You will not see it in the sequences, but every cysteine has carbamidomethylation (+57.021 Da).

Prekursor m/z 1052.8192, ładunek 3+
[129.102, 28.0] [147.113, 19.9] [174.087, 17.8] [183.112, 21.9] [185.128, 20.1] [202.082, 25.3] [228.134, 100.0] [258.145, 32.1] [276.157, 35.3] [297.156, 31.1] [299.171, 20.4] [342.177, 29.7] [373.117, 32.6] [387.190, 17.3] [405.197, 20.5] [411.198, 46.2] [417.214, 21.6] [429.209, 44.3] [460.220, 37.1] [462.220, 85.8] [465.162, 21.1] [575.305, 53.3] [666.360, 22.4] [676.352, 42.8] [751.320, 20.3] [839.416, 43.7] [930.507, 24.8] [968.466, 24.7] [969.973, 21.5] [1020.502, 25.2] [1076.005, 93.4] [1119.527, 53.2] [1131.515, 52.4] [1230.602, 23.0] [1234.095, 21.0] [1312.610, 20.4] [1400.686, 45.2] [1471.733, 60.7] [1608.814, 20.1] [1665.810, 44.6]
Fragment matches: 228.134 is b2, 1076.005 is y19(2+), 462.220 is y4, 1471.733 is y13, 575.305 is y5, 1119.527 is y20(2+), 1131.515 is y9, 411.198 is b4-H2O, 1400.686 is y12, 1665.810 is y15, 429.209 is b4, 839.416 is y7, 676.352 is y6, 276.157 is y2, 373.117 is internal PDC, 258.145 is y2-H2O, 342.177 is b3, 129.102 is y1-H2O, 202.082 is internal NS, 968.466 is y8, 1230.602 is y10, 969.973 is y17(2+), 465.162 is internal SFDD, 405.197 is y3, 1608.814 is y14, 147.113 is y1, 174.087 is internal NS-CO, 387.190 is y3-H2O
First choice: (carb)-ALNSFDDLSPDCLGHAGLVYEYTLGEEK - confident, 99%
PTMs: carbamylation on the N-terminus
Monoisotopic mass: 3155.4394 Da
Matched intensity: 80%
Source protein: T-complex protein 1 subunit zeta (CCT6A, P40227)
Position in protein: 332-359

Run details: In terms of species, the sample is from Homo sapiens. Recorded for this sample: clinical group: histologically normal; time: adult; material: monocytes; extract: basic reversed-phase peptide fractionation; method: basic reversed-phase fractionation, LTQ Orbitrap Elite; fraction: 13. The experiment used HCD for fragmentation.